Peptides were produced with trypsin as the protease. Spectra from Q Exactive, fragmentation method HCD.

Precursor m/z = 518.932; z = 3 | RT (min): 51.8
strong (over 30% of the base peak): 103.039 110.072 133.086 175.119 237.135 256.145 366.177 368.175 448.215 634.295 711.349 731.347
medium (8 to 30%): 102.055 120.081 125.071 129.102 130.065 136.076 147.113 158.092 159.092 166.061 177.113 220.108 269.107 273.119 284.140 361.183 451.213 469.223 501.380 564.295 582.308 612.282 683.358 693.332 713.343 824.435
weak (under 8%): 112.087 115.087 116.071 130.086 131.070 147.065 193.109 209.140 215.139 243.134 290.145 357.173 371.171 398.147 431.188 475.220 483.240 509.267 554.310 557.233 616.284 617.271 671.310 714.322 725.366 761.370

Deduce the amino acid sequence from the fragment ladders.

For precursor m/z 518.932 and charge 3+: neutral mass 1553.774 Da.

y series, reading in from the C-terminus, initial value water plus a proton (19.018):
y1 175.119: +156.101 = R
y2 290.145: +115.026 = D
y3 361.183: +71.038 = A
y4 448.215: +87.032 = S
y5 634.295: +186.080 = W
y6 731.347: +97.052 = P
From the last y ion to the whole peptide (MH+): 823.43 = a gap, left open

In the b series, reading runs from the N-terminus and begins at a proton (1.007):
b2 237.135: +236.128 = possibly H + V (order not shown)
b3 368.175: +131.040 = M
b4 469.223: +101.048 = T
b5 582.308: +113.085 = L/I
b6 711.349: +129.041 = E
b7 824.435: +113.086 = L/I

Reading, N- to C-terminus: (236.128 Da)MTLELPWSADR (unresolved stretches are given as masses). L is written for L/I.

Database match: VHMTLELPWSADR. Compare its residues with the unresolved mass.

VH weighs 236.127, for the gap of 236.128.
The peptide's calculated mass is 1553.766 Da.

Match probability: 0.99
Assignments:
mz,ion
102.055,imm(E)
110.072,imm(H)
112.087,imm(R-NH3)
158.092,y1-NH3
159.092,imm(W)
175.119,y1
209.140,a2
215.139,int(TL)
237.135,b2
243.134,int(LE)
256.145,int(PW-CO)
269.107,int(HM)
273.119,y2-NH3
284.140,int(PW)
290.145,y2
357.173,y6-H2O++
361.183,y3
366.177,y6++
368.175,b3
371.171,int(PWS)
431.188,y4-NH3
448.215,y4
451.213,b4-H2O
469.223,b4
475.220,int(MTLE)
483.240,int(HMTL)
554.310,a5
557.233,int(PWSAD)
564.295,b5-H2O
582.308,b5
616.284,y5-H2O
617.271,y5-NH3
634.295,y5
683.358,a6
711.349,b6
713.343,y6-H2O
714.322,y6-NH3
731.347,y6
824.435,b7